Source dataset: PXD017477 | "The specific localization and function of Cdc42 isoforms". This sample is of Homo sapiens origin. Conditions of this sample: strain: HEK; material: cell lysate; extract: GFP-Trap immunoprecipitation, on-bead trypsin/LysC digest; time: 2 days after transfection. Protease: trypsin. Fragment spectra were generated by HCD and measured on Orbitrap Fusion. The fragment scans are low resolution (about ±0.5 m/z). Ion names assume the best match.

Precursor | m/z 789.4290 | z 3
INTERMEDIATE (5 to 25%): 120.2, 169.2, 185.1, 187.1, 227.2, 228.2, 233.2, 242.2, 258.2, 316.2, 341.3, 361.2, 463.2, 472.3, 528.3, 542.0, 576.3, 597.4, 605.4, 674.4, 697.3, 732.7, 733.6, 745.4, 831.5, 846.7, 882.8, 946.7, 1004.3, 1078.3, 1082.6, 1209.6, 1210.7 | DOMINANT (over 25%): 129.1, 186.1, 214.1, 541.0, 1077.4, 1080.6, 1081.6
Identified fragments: y4 (528.3) | y9 (1080.6) | y9^2 (541.0) | y10 +E (1209.6) | y12^2 +AL (697.3) | y19^2 (1077.4) | b2 +NV (214.1) | b3 +F (361.2) | y1-H2O (129.1) | a2 (186.1) | y10^2 or b5 (605.4) | immonium F (120.2) | y9 M+1 (1081.6) | y10 M+1 (1210.7)
Proposed peptides:
  NVFDEAILAALEPPETQPKRK [probable]
Formula: C106H172N28O33 | Intensity explained: 57% | Cleavages seen: 6 of 20 | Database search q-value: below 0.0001 | Taxon: Homo sapiens | Precursor neutral mass: 2365.265 Da